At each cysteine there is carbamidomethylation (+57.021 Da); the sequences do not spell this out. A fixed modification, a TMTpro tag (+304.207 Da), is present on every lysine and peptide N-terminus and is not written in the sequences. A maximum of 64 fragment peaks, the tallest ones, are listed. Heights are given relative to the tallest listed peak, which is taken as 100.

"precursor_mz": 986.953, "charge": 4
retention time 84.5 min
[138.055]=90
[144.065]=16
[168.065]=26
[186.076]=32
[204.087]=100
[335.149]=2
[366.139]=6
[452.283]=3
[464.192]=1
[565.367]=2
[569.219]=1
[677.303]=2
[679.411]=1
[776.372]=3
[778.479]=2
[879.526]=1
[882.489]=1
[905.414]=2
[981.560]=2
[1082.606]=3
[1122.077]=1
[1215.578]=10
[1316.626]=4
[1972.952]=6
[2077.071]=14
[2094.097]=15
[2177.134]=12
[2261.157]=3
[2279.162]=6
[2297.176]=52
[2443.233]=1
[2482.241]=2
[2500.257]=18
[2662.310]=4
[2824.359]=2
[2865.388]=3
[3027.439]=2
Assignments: 138.055: ox HexNAc fragment, 144.065: ox HexNAc fragment, 168.065: ox HexNAc-2H2O, 186.076: ox HexNAc-H2O, 204.087: ox HexNAc, 335.149: y2, 366.139: ox HexHexNAc, 452.283: b1, 464.192: y3, 565.367: b2, 677.303: y5, 679.411: b3, 776.372: y6, 778.479: b4, 879.526: b5, 905.414: y7, 1215.578: y10, 1316.626: y11, 2094.097: Y0, 2297.176: Y1, 2443.233: Y1+Fuc, 2500.257: Y2, 2662.310: Y3, 2824.359: Y4
Best hit: FLN[Glycan:HexNAc6Hex3Fuc1]VTPNVEVNVECR (90%)
Molecular formula: C157[13C]7H267N29[15N]2O77S; Theoretical neutral mass: 3943.7826 Da; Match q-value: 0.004; From protein: Sodium/potassium-transporting ATPase subunit beta-2 (Atp1b2, P13638); Protein positions: 248-262; Residues the ladder does not order: P6-V8, N11-V12, C14-R15

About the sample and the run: The specimen is from Rattus norvegicus. Recorded for this sample: material: hippocampus; time: young adult (8 weeks old at start); tmt mix: ethanol gavage and water gavage rats; fraction: 2. Proteins were digested with trypsin. Analysis was carried out on Q Exactive HF.